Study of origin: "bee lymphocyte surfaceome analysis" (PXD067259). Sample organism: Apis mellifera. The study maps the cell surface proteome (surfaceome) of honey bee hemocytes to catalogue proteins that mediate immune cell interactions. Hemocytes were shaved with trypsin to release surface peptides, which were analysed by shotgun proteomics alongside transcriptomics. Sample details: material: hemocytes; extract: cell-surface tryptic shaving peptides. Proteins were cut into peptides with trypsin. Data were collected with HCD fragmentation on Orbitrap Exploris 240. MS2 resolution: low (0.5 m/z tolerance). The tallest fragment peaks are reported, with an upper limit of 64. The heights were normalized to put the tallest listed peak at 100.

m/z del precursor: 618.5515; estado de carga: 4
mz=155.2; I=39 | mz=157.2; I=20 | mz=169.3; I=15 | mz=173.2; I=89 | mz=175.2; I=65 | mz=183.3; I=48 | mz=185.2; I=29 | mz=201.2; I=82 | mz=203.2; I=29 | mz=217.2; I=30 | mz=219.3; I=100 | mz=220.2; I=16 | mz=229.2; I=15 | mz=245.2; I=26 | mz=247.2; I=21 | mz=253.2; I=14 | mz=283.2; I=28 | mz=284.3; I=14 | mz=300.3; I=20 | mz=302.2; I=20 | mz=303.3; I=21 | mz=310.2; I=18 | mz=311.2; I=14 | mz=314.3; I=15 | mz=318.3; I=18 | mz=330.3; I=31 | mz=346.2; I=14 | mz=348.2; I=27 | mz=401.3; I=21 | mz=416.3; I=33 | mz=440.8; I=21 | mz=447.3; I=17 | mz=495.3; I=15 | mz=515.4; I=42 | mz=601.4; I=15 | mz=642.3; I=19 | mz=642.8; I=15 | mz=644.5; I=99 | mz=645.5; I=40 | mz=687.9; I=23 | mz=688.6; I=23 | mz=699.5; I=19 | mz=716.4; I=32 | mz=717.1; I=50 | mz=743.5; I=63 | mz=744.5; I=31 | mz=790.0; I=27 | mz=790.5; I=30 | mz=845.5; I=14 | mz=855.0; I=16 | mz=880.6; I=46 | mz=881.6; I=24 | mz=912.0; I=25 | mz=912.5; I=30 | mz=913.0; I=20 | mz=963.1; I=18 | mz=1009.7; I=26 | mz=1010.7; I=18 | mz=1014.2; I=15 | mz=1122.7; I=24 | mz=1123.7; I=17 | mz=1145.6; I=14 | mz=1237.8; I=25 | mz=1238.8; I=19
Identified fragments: 175.2 = y1, 303.3 = y2, 416.3 = y3, 515.4 = y4, 644.5 = y5, 743.5 = y6, 880.6 = y7, 440.8 = y7(2+), 1009.7 = y8, 1122.7 = y9, 1237.8 = y10, 687.9 = y11(2+), 716.4 = y12(2+), 790.0 = y13(2+), 912.0 = y15(2+), 642.3 = y16(3+), 201.2 = b2, 348.2 = b3, 447.3 = b4, 157.2 = y1-H2O, 845.5 = y14-H2O(2+), 330.3 = b3-H2O, 173.2 = a2, 645.5 = y5 isotope, 744.5 = y6 isotope, 881.6 = y7 isotope, 1010.7 = y8 isotope, 1123.7 = y9 isotope, 1238.8 = y10 isotope
Sequences that fit:
- EAFVTTDEFGHDLEHVEVLQR: 99%
Precursor mass error: +0.2 ppm | Intensity explained: 55% | Backbone bonds with an ion: 18 of 20 | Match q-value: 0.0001 | Source protein: Spectrin alpha chain isoform X1 (551291, A0A7M7IGA1) | Protein positions: 172-192 | Species: Apis mellifera | Neutral mass: 2470.177 Da